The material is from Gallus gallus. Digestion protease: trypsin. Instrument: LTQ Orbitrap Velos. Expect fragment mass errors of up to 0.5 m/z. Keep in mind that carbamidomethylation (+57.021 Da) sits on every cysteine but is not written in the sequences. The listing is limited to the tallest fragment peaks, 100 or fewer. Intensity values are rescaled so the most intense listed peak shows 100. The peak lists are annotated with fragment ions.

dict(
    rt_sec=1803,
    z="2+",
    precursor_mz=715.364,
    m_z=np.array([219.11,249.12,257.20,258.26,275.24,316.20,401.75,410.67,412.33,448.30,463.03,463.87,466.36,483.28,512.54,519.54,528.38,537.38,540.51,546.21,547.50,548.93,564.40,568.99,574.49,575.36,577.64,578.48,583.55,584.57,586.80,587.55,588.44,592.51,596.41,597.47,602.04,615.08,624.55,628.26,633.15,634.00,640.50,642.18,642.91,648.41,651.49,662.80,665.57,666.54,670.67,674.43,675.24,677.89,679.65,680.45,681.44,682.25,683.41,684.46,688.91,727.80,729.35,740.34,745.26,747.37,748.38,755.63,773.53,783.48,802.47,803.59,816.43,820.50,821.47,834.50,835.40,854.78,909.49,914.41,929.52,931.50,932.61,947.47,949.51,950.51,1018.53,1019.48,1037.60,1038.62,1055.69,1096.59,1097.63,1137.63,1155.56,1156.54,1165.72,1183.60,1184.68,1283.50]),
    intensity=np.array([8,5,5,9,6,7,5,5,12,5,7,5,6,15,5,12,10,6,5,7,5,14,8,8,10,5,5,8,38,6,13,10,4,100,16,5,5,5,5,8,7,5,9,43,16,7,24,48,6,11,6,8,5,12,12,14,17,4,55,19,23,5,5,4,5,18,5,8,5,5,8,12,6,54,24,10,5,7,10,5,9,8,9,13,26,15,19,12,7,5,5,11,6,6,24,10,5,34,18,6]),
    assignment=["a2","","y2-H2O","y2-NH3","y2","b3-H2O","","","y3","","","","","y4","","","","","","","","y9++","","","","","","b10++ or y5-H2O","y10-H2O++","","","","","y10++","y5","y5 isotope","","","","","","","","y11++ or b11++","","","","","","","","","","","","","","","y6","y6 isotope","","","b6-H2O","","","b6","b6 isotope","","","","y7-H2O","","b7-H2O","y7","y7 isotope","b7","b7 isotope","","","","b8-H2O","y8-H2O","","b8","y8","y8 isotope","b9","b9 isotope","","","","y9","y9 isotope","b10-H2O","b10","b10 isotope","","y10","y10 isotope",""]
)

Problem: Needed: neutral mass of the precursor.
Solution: It comes to 1428.713 Da, via (m/z − 1.00728) × 2.

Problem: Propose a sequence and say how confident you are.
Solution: FVSFEHSLAHQK
Probability: 0.99